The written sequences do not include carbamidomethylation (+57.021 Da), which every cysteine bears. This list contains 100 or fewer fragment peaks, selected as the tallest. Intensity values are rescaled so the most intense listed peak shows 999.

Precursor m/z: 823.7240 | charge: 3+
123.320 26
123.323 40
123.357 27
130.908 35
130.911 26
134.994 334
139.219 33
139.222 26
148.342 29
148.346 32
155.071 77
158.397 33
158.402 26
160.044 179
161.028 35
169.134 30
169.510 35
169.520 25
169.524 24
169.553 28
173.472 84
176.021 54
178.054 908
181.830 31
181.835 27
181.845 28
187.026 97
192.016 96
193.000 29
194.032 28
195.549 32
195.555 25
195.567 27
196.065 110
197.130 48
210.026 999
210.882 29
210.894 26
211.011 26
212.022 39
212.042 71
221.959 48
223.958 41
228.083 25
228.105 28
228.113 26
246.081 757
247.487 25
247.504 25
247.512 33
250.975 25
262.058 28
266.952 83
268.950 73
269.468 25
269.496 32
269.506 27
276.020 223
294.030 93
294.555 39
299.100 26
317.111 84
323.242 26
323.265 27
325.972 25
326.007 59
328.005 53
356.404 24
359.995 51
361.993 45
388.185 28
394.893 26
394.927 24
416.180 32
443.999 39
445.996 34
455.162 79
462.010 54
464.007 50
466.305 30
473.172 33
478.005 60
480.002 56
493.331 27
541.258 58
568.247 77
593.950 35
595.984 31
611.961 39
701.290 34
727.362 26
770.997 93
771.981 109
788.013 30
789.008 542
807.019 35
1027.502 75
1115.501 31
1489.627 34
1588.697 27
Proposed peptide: DSNVPVIGVVENMSDLVCPHCK
Certainty: 0.90
Modifications: only the fixed ones; Formula: C103H169N29O35S3; Theoretical neutral mass: 2468.1498 Da; Error: +0.1 ppm; Share of listed intensity explained: 5%; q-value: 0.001; Residues the ladder does not order: D1-N3, P5-V9, E11-M13, S14-V17, P19-K22
Fragment matches:
299.100  b_3-H2O
317.111  b_3
388.185  a_4
416.180  b_4
541.258  y_4
701.290  y_5
1027.502  y_18^2
1115.501  y_9
1489.627  y_12
1588.697  y_13

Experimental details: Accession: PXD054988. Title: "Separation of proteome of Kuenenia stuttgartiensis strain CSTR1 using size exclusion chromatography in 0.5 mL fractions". Material from Candidatus Kuenenia stuttgartensis was analysed. French press lysis, SEC (Superdex 200, 100 mM ammonium bicarbonate), GAPDH internal standard, DTT/IAA, trypsin digestion, C18 desalting, nano-LC-MS/MS on Orbitrap Fusion, 60 min gradient. Sample details: run type: fraction series; strain: CSTR1; material: cell extract; extract: size exclusion fraction F17 (0.5 mL); fraction: F17. Proteolysis was carried out with trypsin. Run on Orbitrap Fusion, fragmented with HCD.